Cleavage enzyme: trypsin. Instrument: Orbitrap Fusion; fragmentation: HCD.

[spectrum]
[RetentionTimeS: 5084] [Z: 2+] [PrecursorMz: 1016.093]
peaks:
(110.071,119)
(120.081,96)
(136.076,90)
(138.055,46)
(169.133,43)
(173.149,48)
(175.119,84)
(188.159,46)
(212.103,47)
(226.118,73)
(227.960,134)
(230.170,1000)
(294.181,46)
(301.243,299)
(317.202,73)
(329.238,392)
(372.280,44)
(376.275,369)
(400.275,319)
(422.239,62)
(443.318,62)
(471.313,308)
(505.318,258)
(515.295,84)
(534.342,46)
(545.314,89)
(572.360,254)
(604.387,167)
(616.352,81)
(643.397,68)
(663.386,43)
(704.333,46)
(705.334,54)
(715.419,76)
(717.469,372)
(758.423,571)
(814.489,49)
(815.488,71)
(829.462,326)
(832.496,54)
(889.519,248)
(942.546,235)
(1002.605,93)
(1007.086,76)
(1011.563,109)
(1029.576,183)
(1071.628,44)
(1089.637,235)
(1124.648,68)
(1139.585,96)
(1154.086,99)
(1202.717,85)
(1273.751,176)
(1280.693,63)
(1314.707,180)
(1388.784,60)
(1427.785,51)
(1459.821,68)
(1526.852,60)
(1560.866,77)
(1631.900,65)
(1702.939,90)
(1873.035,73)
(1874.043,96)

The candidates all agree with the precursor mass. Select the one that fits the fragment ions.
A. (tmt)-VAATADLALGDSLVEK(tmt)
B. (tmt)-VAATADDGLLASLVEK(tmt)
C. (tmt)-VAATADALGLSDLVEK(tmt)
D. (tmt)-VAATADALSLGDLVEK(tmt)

Answer: D
The number of matched b and y ions is 22 for A, 19 for B, 25 for C and 27 for D.

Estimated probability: 99%
Fragment annotation:
  230.170 intact tag
  758.423 b6
  329.238 b1
  717.469 y4
  376.275 y1
  829.462 b7
  400.275 b2
  471.313 b3
  301.243 a1
  505.318 y2
  572.360 b4
  889.519 y6
  1089.637 y8
  942.546 b8
  1029.576 b9
  1314.707 b12
  1273.751 y10
  604.387 y3
  1011.563 b9-H2O
  1002.605 y7
  1702.939 y15
  1202.717 y9
  1560.866 y13
  1007.086 precursor-H2O 2+
  643.397 b5
  1124.648 b10-H2O
  1459.821 y12
  1631.900 y14
  443.318 a3
  1388.784 y11
  1526.852 b14
  832.496 y5
  1427.785 b13
  814.489 y5-H2O
  372.280 a2
  1071.628 y8-H2O